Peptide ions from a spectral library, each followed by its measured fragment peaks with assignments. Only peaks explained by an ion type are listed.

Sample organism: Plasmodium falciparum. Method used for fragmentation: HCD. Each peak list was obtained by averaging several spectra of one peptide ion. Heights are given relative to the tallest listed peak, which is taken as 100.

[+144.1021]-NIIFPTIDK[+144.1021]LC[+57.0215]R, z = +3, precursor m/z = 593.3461
[
573.824	100 = y8++,
360.718	54 = y4++,
647.357	51 = y9++,
485.320	42 = b3,
145.109	41 = intact tag,
259.152	32 = b1,
372.236	28 = b2,
720.430	26 = y4,
632.387	25 = b4,
457.325	22 = a3,
175.119	16 = y1
]
Reliability: 0.99